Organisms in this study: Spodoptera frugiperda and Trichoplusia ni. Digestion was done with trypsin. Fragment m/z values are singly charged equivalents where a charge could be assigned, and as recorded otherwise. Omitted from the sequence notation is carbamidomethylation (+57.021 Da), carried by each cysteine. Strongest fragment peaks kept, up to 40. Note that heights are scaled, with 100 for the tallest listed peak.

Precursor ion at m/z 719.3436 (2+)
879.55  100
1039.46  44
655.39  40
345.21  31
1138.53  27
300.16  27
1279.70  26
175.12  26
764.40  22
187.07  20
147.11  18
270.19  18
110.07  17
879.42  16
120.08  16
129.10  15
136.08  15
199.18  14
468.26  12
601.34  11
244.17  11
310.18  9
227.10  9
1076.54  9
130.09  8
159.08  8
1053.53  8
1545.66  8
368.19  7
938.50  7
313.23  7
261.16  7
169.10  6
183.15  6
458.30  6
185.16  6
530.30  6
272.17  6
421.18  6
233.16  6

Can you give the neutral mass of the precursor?
1436.673 Da; that is (m/z − 1.00728) times 2.

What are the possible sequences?
DAIVCDYANQLR - 99%

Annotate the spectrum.
175.12: y1, 530.30: y4, 601.34: y5, 764.40: y6, 1039.46: y8, 1138.53: y9, 187.07: b2, 300.16: b3, 270.19: y2-H2O, 159.08: a2, 136.08: imm Y

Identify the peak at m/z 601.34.
m/z 601.34: y5, the last 5 residues (ANQLR), charge 1+.

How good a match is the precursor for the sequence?
The error is +0.6 ppm, given a calculated m/z of 719.3432.

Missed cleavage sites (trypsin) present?
No, none.

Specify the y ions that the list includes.
y1, y4, y5, y6, y8 and y9.